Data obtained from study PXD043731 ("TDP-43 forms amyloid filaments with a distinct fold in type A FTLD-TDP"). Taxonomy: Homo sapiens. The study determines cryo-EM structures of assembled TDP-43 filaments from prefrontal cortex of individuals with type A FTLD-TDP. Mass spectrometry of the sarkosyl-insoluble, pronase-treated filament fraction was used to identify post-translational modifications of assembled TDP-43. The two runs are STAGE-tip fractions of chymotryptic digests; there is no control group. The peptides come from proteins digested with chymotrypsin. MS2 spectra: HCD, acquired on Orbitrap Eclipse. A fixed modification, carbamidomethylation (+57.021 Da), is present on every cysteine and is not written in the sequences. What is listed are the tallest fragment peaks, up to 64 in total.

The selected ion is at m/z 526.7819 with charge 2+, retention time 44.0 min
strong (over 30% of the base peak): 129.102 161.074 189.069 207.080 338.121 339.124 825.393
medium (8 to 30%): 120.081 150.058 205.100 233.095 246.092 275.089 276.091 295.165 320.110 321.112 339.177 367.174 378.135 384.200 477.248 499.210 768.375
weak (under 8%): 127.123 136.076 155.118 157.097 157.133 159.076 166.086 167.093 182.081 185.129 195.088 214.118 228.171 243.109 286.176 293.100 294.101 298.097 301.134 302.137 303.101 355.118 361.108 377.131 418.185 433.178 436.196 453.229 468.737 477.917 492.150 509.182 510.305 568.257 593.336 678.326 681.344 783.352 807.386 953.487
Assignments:
  825.39 y7
  477.25 y8^2
  120.08 Imm-F
  768.38 y6
  166.09 y1
  453.23 y3
  228.17 b2
  953.49 y8
  468.74 y8-17^2
  681.34 y5
  807.39 y7-18
  568.26 y4
Putative IDs:
1. VKGSIDRMF [99%]
Modifications: none
Theoretical neutral mass: 1051.5485 Da
Precursor mass error: +0.8 ppm
Backbone bonds with an ion: 7 of 8
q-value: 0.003
Source protein: AP-3 complex subunit delta-1 (AP3D1, O14617)
Species: Homo sapiens
Neutral mass: 1051.549 Da
Order not shown by the fragments: R7-M8